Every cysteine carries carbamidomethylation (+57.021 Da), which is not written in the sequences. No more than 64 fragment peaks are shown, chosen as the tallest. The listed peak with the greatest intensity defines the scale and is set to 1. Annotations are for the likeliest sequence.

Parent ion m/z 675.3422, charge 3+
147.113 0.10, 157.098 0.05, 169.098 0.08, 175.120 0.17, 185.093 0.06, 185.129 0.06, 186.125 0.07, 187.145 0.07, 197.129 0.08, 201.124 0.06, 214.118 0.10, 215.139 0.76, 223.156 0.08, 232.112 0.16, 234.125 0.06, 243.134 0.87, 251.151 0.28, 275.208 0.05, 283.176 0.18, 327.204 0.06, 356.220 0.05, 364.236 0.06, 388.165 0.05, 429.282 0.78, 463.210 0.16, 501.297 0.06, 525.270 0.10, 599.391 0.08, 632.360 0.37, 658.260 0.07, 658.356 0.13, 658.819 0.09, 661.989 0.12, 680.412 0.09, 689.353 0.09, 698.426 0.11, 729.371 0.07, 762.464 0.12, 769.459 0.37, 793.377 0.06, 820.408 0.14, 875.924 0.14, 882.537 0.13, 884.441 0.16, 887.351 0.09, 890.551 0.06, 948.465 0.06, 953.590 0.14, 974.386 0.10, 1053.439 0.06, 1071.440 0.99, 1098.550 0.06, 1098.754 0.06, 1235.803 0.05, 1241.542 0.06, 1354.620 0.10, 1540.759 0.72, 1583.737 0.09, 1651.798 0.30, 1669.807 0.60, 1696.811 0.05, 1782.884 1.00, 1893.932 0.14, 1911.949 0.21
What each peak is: 147.113 -> y1 +K, 525.270 -> y4 +YQS, 887.351 -> y7 +SCD, 974.386 -> y8 +S, 1071.440 -> y9 +P, 948.465 -> y18(2+), 698.426 -> b7, 769.459 -> b8 +A, 882.537 -> b9 +L, 953.590 -> b10 +A, 1053.439 -> y9-H2O, 680.412 -> b7-H2O
Sequence: KVANLTAALAPSSCDYQSK [secure]
Elemental formula: C86H142N24O30S; Calculated mass: 2023.0044 Da; Protein: BUB1 N-terminal domain-containing protein (NEMVEDRAFT_v1g83438, A7RIT6); Position in protein: 28-46; Observed mass: 2023.005 Da; Order taken from the database: V2-A7, S13-D15, Y16-S18

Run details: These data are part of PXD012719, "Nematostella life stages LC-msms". Sample source (organism): Nematostella vectensis. Protease used: trypsin. Data acquired on Q Exactive. Peaks come from MaxQuant's processed lists, in which most multiply charged fragments are given as 1+.